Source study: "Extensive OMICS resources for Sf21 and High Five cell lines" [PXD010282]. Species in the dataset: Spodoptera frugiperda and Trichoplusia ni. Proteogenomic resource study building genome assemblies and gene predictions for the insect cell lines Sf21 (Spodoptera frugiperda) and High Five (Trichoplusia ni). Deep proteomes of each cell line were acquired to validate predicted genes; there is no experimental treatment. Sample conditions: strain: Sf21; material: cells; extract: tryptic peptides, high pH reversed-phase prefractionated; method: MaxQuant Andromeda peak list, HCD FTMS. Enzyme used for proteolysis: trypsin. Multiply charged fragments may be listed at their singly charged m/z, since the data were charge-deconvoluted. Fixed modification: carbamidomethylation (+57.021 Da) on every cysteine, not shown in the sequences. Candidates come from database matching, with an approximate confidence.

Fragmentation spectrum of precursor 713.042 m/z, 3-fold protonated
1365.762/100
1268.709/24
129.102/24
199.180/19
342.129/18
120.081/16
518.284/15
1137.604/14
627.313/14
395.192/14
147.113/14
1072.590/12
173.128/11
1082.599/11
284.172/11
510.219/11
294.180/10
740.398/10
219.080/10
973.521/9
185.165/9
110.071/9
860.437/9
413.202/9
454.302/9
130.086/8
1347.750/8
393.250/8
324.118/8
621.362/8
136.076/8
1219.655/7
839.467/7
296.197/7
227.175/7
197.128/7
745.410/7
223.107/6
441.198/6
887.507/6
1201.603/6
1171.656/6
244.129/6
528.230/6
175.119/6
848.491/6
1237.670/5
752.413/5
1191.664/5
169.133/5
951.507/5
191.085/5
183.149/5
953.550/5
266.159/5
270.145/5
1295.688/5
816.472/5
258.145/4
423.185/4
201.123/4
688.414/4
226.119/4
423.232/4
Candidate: (-17.03)-QETVSMIPPVVLDVQPHHK 99%
Modified residues: cyclisation to pyroglutamate on the N-terminus; Molecular formula: C96H153N25O28S; Calculated mass: 2136.1038 Da; Share of listed intensity explained: 63%; Cleavages seen: 13 of 18; Order not fixed by the main ion series: Q1-T3, M6-I7, V14-Q15, P16-H17
Labelled peaks: y1 147.113 | y2 284.172 | y4 518.284 | y6 745.410 | y7 860.437 | y8 973.521 | y9 1072.590 | y10 1171.656 | y11 1268.709 | y12 1365.762 | b3 342.129 | b4 441.198 | b5 528.230 | y1-H2O 129.102 | y1-NH3 130.086 | y2-H2O 266.159 | y12-H2O 1347.750 | b3-H2O 324.118 | b4-H2O 423.185 | b5-H2O 510.219 | a4 413.202 | internal PV-CO 169.133 | internal TV-CO 173.128 | internal SM-CO 191.085 | internal PV 197.128 | internal TV 201.123 | internal SM 219.080 | internal QP 226.119 | internal PPV 294.180 | internal PVV 296.197 | internal PPVV 393.250 | internal PPVVLD 621.362 | imm H 110.071